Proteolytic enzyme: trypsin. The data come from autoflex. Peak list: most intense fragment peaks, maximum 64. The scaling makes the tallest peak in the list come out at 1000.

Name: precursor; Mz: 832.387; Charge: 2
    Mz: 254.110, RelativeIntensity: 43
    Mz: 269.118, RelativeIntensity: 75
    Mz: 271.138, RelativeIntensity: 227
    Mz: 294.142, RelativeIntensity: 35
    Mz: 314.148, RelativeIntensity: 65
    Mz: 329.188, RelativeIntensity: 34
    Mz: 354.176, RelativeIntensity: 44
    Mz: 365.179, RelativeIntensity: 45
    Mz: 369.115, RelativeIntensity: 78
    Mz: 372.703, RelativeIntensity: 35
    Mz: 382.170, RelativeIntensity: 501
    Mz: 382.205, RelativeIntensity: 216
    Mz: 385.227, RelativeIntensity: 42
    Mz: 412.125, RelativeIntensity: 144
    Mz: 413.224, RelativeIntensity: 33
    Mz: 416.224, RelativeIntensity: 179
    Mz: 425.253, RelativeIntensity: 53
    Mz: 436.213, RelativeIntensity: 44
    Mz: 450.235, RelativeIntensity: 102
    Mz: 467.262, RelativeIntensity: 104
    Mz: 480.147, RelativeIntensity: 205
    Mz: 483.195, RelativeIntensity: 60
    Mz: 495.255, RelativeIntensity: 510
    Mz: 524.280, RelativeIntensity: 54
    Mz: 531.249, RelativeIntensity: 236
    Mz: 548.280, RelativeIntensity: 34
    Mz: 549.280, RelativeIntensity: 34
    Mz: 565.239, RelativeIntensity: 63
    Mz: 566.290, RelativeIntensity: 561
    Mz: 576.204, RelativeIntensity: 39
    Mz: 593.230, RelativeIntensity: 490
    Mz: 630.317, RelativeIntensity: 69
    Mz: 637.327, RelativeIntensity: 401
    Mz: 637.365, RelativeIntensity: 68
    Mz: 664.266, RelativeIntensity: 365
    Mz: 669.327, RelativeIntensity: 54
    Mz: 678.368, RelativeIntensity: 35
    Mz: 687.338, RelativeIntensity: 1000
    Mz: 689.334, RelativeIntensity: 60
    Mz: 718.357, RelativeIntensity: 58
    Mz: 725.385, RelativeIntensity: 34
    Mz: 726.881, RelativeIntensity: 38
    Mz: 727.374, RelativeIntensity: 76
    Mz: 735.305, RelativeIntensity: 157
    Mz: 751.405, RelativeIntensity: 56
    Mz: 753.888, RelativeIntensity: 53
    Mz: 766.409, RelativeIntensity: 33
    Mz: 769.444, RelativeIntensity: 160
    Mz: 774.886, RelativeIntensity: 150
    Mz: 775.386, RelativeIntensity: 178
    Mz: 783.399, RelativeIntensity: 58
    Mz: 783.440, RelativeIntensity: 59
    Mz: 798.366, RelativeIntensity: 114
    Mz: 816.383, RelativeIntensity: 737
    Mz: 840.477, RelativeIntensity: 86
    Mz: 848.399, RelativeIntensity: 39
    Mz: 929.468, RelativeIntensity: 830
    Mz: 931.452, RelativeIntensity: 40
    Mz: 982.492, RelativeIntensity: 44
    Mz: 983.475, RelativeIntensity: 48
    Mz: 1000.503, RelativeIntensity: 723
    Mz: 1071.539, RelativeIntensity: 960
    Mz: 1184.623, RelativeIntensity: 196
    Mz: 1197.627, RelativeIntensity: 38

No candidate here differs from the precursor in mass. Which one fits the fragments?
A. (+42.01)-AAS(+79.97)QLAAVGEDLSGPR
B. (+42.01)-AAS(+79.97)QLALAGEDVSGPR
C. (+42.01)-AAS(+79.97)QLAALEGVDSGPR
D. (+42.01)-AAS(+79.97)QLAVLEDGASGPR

(+42.01)-AAS(+79.97)QLAALEGVDSGPR, listed as C.

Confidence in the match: 0.99
Peak assignments: b3-98 254.110 | y3 329.188 | b4-98 382.170 | y4 416.224 | b4 480.147 | b5-98 495.255 | y5 531.249 | a5 565.239 | b6-98 566.290 | b5-17 576.204 | b5 593.230 | y6 630.317 | b7-98 637.327 | b6 664.266 | y7-18 669.327 | y7 687.338 | b7 735.305 | precursor-98(2+) 783.399 | y8-18 798.366 | y8 816.383 | y9 929.468 | y10-18 982.492 | y10-17 983.475 | y10 1000.503 | y11 1071.539 | y12 1184.623